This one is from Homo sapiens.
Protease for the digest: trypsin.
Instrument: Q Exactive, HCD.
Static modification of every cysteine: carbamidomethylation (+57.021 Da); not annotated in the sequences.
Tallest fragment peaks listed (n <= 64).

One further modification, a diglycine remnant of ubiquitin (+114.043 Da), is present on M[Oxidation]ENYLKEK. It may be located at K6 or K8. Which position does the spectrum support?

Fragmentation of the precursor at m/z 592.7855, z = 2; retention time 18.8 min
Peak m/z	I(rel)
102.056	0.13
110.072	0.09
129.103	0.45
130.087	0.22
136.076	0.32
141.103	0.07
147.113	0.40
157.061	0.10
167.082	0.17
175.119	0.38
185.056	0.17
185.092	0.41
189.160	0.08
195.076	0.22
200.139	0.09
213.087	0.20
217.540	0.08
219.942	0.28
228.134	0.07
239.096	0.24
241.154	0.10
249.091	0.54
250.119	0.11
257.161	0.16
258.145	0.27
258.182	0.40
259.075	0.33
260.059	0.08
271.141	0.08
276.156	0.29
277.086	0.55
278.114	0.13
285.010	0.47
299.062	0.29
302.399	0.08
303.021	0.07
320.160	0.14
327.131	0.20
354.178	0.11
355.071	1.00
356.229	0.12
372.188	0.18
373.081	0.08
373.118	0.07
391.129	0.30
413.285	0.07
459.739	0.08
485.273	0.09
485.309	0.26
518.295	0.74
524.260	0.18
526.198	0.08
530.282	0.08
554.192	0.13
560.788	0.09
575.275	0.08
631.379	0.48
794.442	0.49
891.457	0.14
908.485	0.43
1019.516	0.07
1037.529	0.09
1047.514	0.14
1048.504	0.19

Placement on K6 fits y1 at 147.113 and y2 at 276.156; placement on K8 does not. Answer: K6 (M[Oxidation]ENYLK[GG]EK).

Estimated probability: 0.99
Peak labels:
- 102.056: imm(E)
- 129.103: y1-H2O
- 130.087: y1-NH3
- 136.076: imm(Y)
- 147.113: y1
- 213.087: b2-CH4SO
- 249.091: a2
- 250.119: int NY-CO
- 258.145: y2-H2O
- 259.075: b2-H2O
- 276.156: y2
- 277.086: b2
- 278.114: int NY
- 327.131: b3-CH4SO
- 354.178: int K[GG]E-H2O
- 356.229: int LK[GG]
- 372.188: int K[GG]E
- 373.118: b3-H2O
- 391.129: b3
- 485.273: int LK[GG]E
- 518.295: y3
- 526.198: a4
- 554.192: b4
- 560.788: p-CH4SO(2+)
- 631.379: y4
- 794.442: y5
- 891.457: y6-NH3
- 908.485: y6
- 1019.516: y7-H2O
- 1037.529: y7